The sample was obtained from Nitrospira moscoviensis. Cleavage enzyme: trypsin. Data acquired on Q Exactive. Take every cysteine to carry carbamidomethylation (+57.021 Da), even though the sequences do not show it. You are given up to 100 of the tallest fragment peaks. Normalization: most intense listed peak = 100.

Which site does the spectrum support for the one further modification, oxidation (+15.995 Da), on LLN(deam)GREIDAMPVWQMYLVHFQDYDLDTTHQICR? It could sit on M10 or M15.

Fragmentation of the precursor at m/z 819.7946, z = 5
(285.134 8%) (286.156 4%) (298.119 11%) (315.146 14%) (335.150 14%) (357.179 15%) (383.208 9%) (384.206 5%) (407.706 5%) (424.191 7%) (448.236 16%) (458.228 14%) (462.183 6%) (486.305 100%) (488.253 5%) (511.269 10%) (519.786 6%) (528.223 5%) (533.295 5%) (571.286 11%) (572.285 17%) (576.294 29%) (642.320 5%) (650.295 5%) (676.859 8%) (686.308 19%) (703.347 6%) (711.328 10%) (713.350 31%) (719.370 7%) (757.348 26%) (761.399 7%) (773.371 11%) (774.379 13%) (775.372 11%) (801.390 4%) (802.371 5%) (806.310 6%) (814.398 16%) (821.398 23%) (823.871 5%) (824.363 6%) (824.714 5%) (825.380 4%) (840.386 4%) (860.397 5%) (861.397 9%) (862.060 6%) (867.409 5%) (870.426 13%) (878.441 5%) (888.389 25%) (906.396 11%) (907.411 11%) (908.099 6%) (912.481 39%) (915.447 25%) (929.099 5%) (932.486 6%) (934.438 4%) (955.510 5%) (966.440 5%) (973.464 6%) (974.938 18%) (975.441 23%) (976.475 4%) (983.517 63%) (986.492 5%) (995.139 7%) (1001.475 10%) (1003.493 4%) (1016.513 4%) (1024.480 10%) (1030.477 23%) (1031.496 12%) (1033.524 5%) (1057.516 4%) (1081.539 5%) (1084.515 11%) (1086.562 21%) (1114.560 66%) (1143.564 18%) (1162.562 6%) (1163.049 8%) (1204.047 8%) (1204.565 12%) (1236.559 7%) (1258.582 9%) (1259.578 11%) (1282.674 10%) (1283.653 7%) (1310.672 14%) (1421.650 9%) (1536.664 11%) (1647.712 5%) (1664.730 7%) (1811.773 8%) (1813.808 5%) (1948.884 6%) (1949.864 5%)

The site is M15: LLN(deam)GREIDAMPVWQM(ox)YLVHFQDYDLDTTHQICR. Take y21+++ at 929.099, b10 at 1114.560 and b12 at 1310.672: this evidence fits M15 and not M10.

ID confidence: very likely
Fragment ions:
1114.560,b10
983.517,b9
912.481,b8
713.350,y5
576.294,y4
915.447,y7
975.441,y15++ M+1
1030.477,y8
1086.562,a10
1143.564,y9
974.938,y15++
572.285,y9++
448.236,y3
814.398,y6
357.179,y5++
315.146,int(WQ)
458.228,y7++
335.150,y2
1310.672,b12
906.396,y14++
775.372,y18+++
1536.664,y12
1259.578,y10 M+1
1024.480,y16++
511.269,int(PVWQ)
711.328,y11++
383.208,int(PVW)
1421.650,y11
1258.582,y10
285.134,int(HF)
1811.773,y14
1664.730,y13
424.191,int(M(ox)YL)
462.183,int(WQM(ox))
824.363,y19+++
1162.562,y18++
1948.884,y15
650.295,y15+++
384.206,int(VHF)
823.871,y13-H2O++
1647.712,y13-NH3
407.706,y6++
929.099,y21+++
528.223,int(HFQD)
286.156,int(VW)